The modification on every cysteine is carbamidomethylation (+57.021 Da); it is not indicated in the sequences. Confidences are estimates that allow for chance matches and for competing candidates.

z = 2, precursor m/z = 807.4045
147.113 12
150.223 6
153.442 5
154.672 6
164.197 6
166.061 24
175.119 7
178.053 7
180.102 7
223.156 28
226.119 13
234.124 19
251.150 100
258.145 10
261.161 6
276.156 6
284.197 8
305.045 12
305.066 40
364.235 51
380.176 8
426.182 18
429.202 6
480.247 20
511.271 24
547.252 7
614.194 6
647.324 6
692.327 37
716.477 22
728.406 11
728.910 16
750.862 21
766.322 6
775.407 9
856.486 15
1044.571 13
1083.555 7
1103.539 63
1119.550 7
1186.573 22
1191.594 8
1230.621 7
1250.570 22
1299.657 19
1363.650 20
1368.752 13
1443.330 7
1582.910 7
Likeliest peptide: IHIM[Oxidation]PSLNPDGFEK
Probability correct: 0.99
Other contenders: none found
PTMs: oxidation on M4 | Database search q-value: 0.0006
Labelled peaks: 147.113 y1 | 223.156 a2 | 251.150 b2 | 258.145 y2-H2O | 276.156 y2 | 364.235 b3 | 480.247 y4 | 511.271 b4 | 692.327 y6 | 750.862 y13++ | 775.407 parent-CH4SO++ | 1103.539 y10 | 1186.573 y11-CH4SO | 1191.594 b11 | 1250.570 y11 | 1299.657 y12-CH4SO | 1363.650 y12

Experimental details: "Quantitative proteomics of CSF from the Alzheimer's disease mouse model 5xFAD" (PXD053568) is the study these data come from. Organism: Mus musculus. Recorded for this sample: material: cerebrospinal fluid. Protein digestion was performed with trypsin. Instrument: Q Exactive HF, HCD.